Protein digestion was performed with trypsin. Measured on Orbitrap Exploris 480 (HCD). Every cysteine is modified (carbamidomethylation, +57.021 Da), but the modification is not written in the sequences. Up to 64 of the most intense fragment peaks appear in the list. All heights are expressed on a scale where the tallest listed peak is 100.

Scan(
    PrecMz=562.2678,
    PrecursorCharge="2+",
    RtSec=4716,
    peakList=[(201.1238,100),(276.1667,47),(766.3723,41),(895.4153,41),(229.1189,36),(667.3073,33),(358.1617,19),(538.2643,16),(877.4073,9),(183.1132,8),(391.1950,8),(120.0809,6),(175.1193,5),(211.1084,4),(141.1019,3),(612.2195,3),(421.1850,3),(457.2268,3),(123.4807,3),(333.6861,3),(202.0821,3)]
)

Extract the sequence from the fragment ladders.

The precursor, m/z 562.2678 with charge state 2+, has neutral mass 1122.521 Da.

y ladder as read from the C-terminus, with water plus a proton (19.018) as the base:
y1 175.1193: +156.1015 = R
y2 276.1667: +101.0474 = T
y3 391.1950: +115.0283 = D
y4 538.2643: +147.0693 = F
y5 667.3073: +129.0430 = E
y6 766.3723: +99.0650 = V
y7 895.4153: +129.0430 = E
Difference between MH+ and the last y ion: 228.11 = tentatively D + L/I, or E + V, or M + P, order unknown

We read the b series from the N-terminus, starting from a proton (1.007):
b2 229.1189: +228.1116 = tentatively D + L/I, or E + V, or M + P, order unknown
b3 358.1617: +129.0428 = E
b4 457.2268: +99.0651 = V

Reading, N- to C-terminus: [228.1116 Da]EVEFDTR (unresolved stretches are given as masses).

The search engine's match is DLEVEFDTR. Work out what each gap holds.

DL weighs 228.111, for the gap of 228.1116.
The whole peptide comes to 1122.519 Da, against 1122.521 measured.

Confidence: 0.99
Assigned peaks:
120.0809: imm. F
175.1193: y1
201.1238: a2
211.1084: b2-H2O
229.1189: b2
276.1667: y2
358.1617: b3
391.1950: y3
457.2268: b4
538.2643: y4
667.3073: y5
766.3723: y6
877.4073: y7-H2O
895.4153: y7